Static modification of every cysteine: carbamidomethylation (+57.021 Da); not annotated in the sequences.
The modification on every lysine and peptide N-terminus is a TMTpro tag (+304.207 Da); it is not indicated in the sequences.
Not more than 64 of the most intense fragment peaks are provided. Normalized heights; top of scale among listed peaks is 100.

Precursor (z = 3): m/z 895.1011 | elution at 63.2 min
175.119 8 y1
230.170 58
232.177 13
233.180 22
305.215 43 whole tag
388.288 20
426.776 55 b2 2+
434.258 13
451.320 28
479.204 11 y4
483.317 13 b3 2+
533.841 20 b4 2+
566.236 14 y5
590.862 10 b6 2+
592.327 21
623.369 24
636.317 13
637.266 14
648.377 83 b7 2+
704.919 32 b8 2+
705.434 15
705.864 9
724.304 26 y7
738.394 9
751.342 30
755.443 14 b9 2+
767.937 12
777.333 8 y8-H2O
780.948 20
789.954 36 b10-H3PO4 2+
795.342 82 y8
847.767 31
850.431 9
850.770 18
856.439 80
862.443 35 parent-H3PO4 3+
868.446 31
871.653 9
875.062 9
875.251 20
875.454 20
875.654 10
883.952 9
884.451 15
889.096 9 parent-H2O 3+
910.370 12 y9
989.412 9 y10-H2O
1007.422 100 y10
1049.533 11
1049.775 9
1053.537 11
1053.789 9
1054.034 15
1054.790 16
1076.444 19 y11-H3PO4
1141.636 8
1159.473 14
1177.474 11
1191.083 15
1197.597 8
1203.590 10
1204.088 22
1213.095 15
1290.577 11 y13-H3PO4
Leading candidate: KDLTGGDLTS[+79.9663]PDASASSCGR 99%
Modifications: phosphorylation on S10
Formula: C94[13C]14H182N27[15N]4O43PS
Calculated monoisotopic mass: 2682.2817 Da
Precursor error: -0.1 ppm
Explained intensity: 46%
Precursor neutral mass: 2682.281 Da
Order taken from the database: K1-D2, S14-A15, S17-G19

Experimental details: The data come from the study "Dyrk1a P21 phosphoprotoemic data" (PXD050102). Taxonomy: Mus musculus. Sample conditions: material: whole brain; time: postnatal day 21; extract: phosphopeptide immunoaffinity enrichment. Protein digestion was performed with trypsin. Spectra from Orbitrap Fusion, fragmentation method HCD.